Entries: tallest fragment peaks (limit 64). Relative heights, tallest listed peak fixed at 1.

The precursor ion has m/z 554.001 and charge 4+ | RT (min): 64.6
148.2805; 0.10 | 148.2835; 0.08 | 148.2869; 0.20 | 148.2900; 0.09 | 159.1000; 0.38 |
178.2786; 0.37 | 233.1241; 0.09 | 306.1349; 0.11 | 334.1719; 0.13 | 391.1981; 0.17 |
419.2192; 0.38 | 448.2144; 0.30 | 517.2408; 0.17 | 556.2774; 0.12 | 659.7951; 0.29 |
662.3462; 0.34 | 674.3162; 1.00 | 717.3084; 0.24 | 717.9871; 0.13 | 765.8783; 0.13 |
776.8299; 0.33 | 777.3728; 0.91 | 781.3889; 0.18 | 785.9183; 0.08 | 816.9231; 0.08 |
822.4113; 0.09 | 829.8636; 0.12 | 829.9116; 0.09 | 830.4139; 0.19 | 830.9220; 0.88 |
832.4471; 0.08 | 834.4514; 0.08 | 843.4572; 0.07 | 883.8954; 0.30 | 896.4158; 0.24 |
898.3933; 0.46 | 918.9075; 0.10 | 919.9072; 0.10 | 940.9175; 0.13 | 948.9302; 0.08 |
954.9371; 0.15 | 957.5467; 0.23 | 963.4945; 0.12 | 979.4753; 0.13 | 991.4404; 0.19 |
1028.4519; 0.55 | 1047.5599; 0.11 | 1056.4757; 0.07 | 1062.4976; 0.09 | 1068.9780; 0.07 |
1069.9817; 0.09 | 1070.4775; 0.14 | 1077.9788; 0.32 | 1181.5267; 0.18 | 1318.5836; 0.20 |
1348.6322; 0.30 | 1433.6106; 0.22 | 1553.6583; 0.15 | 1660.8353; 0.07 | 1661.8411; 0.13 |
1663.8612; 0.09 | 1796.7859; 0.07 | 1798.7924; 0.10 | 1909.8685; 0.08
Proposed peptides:
#1 SQTNLTDC[+57.0215]PFHDQPHLM[+15.9949]R	near certain
Modified residues: carbamidomethylation on C8 and oxidation on M17; Chemical formula: C92H141N29O31S2; From protein: Cystatin-C (Cst3, P21460); Protein positions: 96-113; Protein's organism: Mus musculus; Measured neutral mass: 2211.975 Da
Assignments:
148.2805; 0.10 [?] | 148.2835; 0.08 [?] | 148.2869; 0.20 [?] | 148.2900; 0.09 [?] | 159.1000; 0.38 [z1] |
178.2786; 0.37 [?] | 233.1241; 0.09 [c2] | 306.1349; 0.11 [z2] | 334.1719; 0.13 [c3] | 391.1981; 0.17 [z6++] |
419.2192; 0.38 [z3] | 448.2144; 0.30 [c4] | 517.2408; 0.17 [z8++] | 556.2774; 0.12 [z4] | 659.7951; 0.29 [c11++] |
662.3462; 0.34 [c6] | 674.3162; 1.00 [?] | 717.3084; 0.24 [c12++] | 717.9871; 0.13 [?] | 765.8783; 0.13 [?] |
776.8299; 0.33 [z12++] | 777.3728; 0.91 [c7] | 781.3889; 0.18 [z6] | 785.9183; 0.08 [?] | 816.9231; 0.08 [?] |
822.4113; 0.09 [?] | 829.8636; 0.12 [c14++] | 829.9116; 0.09 [?] | 830.4139; 0.19 [?] | 830.9220; 0.88 [?] |
832.4471; 0.08 [?] | 834.4514; 0.08 [?] | 843.4572; 0.07 [?] | 883.8954; 0.30 [z14++] | 896.4158; 0.24 [z7] |
898.3933; 0.46 [c15++] | 918.9075; 0.10 [?] | 919.9072; 0.10 [?] | 940.9175; 0.13 [z15++] | 948.9302; 0.08 [?] |
954.9371; 0.15 [c16++] | 957.5467; 0.23 [?] | 963.4945; 0.12 [?] | 979.4753; 0.13 [?] | 991.4404; 0.19 [z16++] |
1028.4519; 0.55 [c17++] | 1047.5599; 0.11 [?] | 1056.4757; 0.07 [?] | 1062.4976; 0.09 [?] | 1068.9780; 0.07 [?] |
1069.9817; 0.09 [?] | 1070.4775; 0.14 [?] | 1077.9788; 0.32 [?] | 1181.5267; 0.18 [c10] | 1318.5836; 0.20 [c11] |
1348.6322; 0.30 [?] | 1433.6106; 0.22 [c12] | 1553.6583; 0.15 [z12+H] | 1660.8353; 0.07 [?] | 1661.8411; 0.13 [?] |
1663.8612; 0.09 [?] | 1796.7859; 0.07 [?] | 1798.7924; 0.10 [?] | 1909.8685; 0.08 [?]

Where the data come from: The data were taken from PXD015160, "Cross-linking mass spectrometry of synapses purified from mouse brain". Sample origin: Mus musculus. Sample details: material: hippocampal synaptosomes; treatment: DSSO cross-linking. Proteolysis was carried out with trypsin. Acquisition details: instrument LTQ Orbitrap, fragmentation ETD.